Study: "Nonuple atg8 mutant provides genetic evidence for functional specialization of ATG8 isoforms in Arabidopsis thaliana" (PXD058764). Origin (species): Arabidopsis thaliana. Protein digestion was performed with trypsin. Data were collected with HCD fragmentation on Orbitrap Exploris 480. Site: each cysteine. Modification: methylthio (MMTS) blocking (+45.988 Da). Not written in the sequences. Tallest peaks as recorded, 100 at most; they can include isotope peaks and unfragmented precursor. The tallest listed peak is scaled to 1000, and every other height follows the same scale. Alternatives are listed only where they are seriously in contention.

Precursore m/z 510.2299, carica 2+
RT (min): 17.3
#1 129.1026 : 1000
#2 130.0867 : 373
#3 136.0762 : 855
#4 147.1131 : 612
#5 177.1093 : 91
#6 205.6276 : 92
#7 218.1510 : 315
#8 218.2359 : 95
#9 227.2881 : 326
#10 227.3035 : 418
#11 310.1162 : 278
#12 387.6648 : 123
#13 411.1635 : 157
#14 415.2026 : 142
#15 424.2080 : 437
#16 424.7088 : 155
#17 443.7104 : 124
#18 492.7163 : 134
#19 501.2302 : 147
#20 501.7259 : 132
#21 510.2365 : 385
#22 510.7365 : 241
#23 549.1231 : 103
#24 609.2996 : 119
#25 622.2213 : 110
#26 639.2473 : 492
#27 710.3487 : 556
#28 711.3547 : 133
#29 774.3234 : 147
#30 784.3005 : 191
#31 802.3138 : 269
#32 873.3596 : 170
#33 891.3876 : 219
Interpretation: DGHTNNYAK
How sure: secure, 99%
Modifications: none | Formula: C42H62N14O16 | Precursor mass error: -1.5 ppm | Intensity explained: 74% | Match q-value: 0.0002 | Order not shown by the fragments: D1-G2
Marked peaks: y1-H2O (129.1026), y1-NH3 (130.0867), immonium Y (136.0762), y1 (147.1131), y2 (218.1510), b3 (310.1162), b4 (411.1635), y7-H2O 2+ (415.2026), y7 2+ (424.2080), y7 2+ M+1 (424.7088), y8-H2O 2+ (443.7104), prec-H2O 2+ (501.2302), y5 (609.2996), b6-NH3 (622.2213), b6 (639.2473), y6 (710.3487), y6 M+1 (711.3547), a7 (774.3234), b7-H2O (784.3005), b7 (802.3138), b8 (873.3596)